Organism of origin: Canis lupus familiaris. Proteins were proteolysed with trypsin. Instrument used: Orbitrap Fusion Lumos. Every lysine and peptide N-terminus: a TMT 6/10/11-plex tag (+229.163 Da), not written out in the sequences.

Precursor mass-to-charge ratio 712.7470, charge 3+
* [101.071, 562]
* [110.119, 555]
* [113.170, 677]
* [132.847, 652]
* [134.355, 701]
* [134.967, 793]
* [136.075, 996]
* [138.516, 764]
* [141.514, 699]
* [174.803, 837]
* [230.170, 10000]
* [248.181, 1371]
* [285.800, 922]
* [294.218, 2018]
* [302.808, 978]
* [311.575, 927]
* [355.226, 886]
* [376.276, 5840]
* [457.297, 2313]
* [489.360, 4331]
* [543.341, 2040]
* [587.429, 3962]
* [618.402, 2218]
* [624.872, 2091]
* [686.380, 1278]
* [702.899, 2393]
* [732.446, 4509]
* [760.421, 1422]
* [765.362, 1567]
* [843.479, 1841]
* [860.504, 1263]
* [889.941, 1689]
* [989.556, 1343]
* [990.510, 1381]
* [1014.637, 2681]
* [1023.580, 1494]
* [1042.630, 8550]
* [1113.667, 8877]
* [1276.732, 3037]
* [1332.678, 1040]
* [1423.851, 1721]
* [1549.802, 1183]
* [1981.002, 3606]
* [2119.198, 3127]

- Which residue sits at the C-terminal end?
  The residue is lysine (K).

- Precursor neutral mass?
  Using (m/z − 1.00728) × 3, the mass is 2135.219 Da.

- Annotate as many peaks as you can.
  376.28 -> y1, 489.36 -> y2, 618.40 -> y3, 732.45 -> y4, 860.50 -> y5, 1549.80 -> y11, 587.43 -> b1, 294.22 -> b1(2+), 457.30 -> b4(2+), 1042.63 -> b5, 1113.67 -> b6, 1276.73 -> b7, 702.90 -> b8(2+), 843.48 -> y5-17, 1014.64 -> a5, 101.07 -> Imm-Q, 136.08 -> Imm-Y, 230.17 -> cleaved tag

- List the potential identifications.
  KPTQEAYQNELK
Posterior probability: 0.99

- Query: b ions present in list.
  b1, b4, b5, b6, b7 and b8.

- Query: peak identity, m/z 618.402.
  The signal at m/z 618.402 is annotated y3: the last 3 residues (ELK), charge 1+.

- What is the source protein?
  Nuclear receptor subfamily 2 group C member 1 (NR2C1, A0A8C0NGP0), residues 1134 to 1145 (not unique: other genes encoding it, 1).

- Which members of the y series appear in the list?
  y1, y2, y3, y4, y5 and y11.